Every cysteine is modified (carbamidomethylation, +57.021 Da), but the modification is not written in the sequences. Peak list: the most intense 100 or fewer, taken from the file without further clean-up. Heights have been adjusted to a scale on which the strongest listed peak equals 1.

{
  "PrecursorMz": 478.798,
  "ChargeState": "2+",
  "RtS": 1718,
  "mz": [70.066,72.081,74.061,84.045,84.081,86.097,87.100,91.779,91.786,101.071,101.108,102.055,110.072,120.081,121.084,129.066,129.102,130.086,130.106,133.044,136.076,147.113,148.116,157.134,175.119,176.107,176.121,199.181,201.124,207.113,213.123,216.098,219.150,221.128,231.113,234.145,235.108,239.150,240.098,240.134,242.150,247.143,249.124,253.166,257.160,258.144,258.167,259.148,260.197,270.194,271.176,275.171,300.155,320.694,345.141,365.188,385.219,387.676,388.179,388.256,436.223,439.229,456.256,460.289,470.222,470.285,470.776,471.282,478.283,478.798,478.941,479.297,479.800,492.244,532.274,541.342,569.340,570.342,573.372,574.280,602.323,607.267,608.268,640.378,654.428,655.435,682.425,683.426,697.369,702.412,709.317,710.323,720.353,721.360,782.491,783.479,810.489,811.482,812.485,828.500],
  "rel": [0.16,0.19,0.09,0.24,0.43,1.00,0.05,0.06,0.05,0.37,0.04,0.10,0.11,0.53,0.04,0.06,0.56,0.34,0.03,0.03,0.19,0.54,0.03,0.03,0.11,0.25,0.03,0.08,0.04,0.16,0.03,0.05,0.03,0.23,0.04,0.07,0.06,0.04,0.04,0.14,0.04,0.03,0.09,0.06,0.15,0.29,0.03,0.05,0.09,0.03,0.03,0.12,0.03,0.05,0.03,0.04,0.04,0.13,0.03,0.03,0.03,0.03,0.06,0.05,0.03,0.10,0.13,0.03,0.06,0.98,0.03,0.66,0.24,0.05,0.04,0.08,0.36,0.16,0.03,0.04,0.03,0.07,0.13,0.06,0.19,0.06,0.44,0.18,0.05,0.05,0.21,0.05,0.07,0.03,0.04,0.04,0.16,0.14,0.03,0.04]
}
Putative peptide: IRDALIQK (98%)
Matched intensity: 61%; Bond coverage: 6 of 7
Marked peaks:
Imm-Q-NH3: 84.05
Imm-K-NH3: 84.08
Imm-L/I: 86.10
Imm-L/I isotope: 87.10
Imm-Q: 101.07
Imm-K: 101.11
y1-H2O: 129.10
y1-NH3: 130.09
y1-H2O isotope: 130.11
y1: 147.11
y1 isotope: 148.12
b2-NH3: 253.17
y2-H2O: 257.16
y2-NH3: 258.14
y2-NH3 isotope: 259.15
b2: 270.19
y2: 275.17
internal-DAL: 300.16
b3: 385.22
y3: 388.26
b4-NH3: 439.23
b4: 456.26
parent-NH3++: 470.29
parent++: 478.80
parent++ isotope: 479.30
parent++ 2nd isotope: 479.80
a5: 541.34
b5: 569.34
b5 isotope: 570.34
a6: 654.43
a6 isotope: 655.44
b6: 682.43
b6 isotope: 683.43
a7: 782.49
b7: 810.49
Looks chimeric with: FTTGDAMSK/2 at m/z 479.22, with y2 234.15, b2 249.12, y3 365.19, y4 436.22, y6 608.27, y7 709.32

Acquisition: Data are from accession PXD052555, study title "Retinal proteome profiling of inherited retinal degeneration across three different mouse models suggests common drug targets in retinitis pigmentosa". organism=Mus musculus. The sample: material: retina; genotype: Pde6b rd10 homozygous; health: retinitis pigmentosa model; time: postnatal day 38; setting: dark rearing to postnatal day 28, then cyclic light rearing for 9 days; sex: male. Proteolysis was carried out with trypsin. Spectra from Q Exactive, fragmentation method HCD.